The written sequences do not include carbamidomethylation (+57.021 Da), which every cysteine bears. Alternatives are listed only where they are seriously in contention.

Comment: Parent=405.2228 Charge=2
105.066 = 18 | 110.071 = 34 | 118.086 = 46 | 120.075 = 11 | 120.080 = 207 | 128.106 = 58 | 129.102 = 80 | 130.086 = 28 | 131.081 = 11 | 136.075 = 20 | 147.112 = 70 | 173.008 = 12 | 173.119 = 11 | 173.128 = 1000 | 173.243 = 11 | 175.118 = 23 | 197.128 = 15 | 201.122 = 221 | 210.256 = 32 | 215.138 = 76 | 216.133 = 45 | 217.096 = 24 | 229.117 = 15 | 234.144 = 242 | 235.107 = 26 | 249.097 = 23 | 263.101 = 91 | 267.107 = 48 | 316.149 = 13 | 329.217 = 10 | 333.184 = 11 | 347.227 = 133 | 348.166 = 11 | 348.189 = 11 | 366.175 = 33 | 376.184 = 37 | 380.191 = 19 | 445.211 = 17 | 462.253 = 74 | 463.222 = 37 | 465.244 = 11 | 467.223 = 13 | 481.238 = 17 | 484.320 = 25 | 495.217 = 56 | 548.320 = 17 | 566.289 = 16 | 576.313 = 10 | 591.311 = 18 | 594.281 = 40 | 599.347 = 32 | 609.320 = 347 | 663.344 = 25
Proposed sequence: SIFDLSK [0.95]
Modifications: none
Chemical formula: C37H60N8O12
Calculated monoisotopic mass: 808.4331 Da
Explained intensity: 76%
Cleavages seen: 5 of 6
Observed mass: 808.431 Da
Order not fixed by the main ion series: S1-I2
What each peak is:
a2 173.128
y5 609.320
y2 234.144
b2 201.122
F immonium 120.080
y3 347.227
internal-FD 263.101
y1-H2O 129.102
y4 462.253
y1 147.112
y2-H2O 216.133
internal-IFD 376.184
y1-NH3 130.086
internal-FD-CO 235.107
y5-H2O 591.311
b4-H2O 445.211
internal-DL 229.117
internal-DLS 316.149
b3 348.189
y3-H2O 329.217

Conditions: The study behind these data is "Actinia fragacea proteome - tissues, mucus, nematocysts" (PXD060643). Species of origin: Actinia fragacea. The sample: extract: SDT buffer protein extract, trypsin digest. Protein cleavage by trypsin. Tandem mass spectra were obtained on Q Exactive HF by means of HCD fragmentation.